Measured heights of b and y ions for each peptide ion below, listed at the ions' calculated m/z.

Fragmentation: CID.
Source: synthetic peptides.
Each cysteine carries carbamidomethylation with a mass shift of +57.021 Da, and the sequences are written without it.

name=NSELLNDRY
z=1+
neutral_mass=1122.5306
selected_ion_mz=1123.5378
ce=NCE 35
No.	Product m/z	abundance	label
1	793.420	100	y6
2	942.464	52	b8
3	338.182	43	y2
4	922.463	11	y7
5	1009.495	8	y8
6	444.209	6	b4
7	680.336	6	y5
8	567.252	5	y4
9	453.209	3	y3
10	786.363	3	b7
11	557.293	3	b5
12	331.125	2	b3
13	671.336	2	b6
$$$$

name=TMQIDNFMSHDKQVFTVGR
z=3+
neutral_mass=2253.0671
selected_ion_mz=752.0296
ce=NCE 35
No.	Product m/z	abundance	label
1	1011.497	100	y17²⁺
2	1011.974	100	b17²⁺
3	947.467	88	y16²⁺
4	890.925	71	y15²⁺
5	833.412	33	y14²⁺
6	702.856	17	y12²⁺
7	703.308	17	b6
8	579.325	14	y5
9	838.382	13	b14²⁺
10	637.336	12	y11²⁺
11	724.818	12	b12²⁺
12	806.452	12	y7
13	678.393	11	y6
14	361.154	9	b3
15	788.848	9	b13²⁺
16	467.777	8	y8²⁺
17	432.257	6	y4
18	1040.485	6	b18²⁺
19	776.390	6	y13²⁺
20	934.547	5	y8
21	589.265	5	b5
22	525.291	5	y9²⁺
23	1049.574	5	y9
24	474.238	4	b4
25	233.095	4	b2
26	911.916	3	b15²⁺
27	660.771	3	b11²⁺
28	850.376	3	b7
29	1077.017	3	y18²⁺
30	962.440	2	b16²⁺
31	1205.508	2	b10
32	603.258	2	b10²⁺
33	331.209	2	y3
34	1320.535	1	b11
35	1068.449	1	b9
36	1448.630	1	b12
37	1186.633	1	y10
38	1404.705	1	y12
39	1273.665	1	y11
40	232.140	1	y2
41	290.166	1	y5²⁺
$$$$

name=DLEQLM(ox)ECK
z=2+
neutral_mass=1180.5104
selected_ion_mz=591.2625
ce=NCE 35
No.	Product m/z	abundance	label
1	583.221	100	y4
2	824.364	94	y6
3	696.305	71	y5
4	953.407	66	y7
5	477.207	59	y7²⁺
6	436.186	54	y3
7	746.339	39	b6
8	229.118	38	b2
9	358.161	32	b3
10	1035.412	28	b8
11	486.219	26	b4
12	307.143	24	y2
13	599.304	20	b5
14	875.382	18	b7
15	533.749	9	y8²⁺
16	412.686	4	y6²⁺
17	292.114	1	y4²⁺
18	1066.491	1	y8
$$$$

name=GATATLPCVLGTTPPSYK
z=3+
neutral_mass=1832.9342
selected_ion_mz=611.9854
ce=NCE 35
No.	Product m/z	abundance	label
1	591.314	100	y5
2	515.282	88	b6
3	660.337	84	y12²⁺
4	767.403	61	y14²⁺
5	482.261	55	y9²⁺
6	850.430	48	y8
7	853.445	42	y16²⁺
8	802.921	30	y15²⁺
9	716.879	30	y13²⁺
10	772.366	23	b8
11	531.795	22	y10²⁺
12	301.151	20	b4
13	402.198	20	b5
14	692.361	20	y6
15	425.719	13	y8²⁺
16	397.208	12	y3
17	963.515	11	y9
18	494.261	9	y4
19	230.114	9	b3
20	310.176	9	y2
21	871.434	7	b9
22	296.160	5	y5²⁺
23	199.108	5	y3²⁺
24	888.964	4	y17²⁺
25	1062.583	3	y10
26	1041.540	2	b11
27	984.518	2	b10
28	611.810	1	y11²⁺
29	612.335	1	b7
30	1142.587	1	b12
31	1437.741	1	b15
32	1533.798	1	y14
$$$$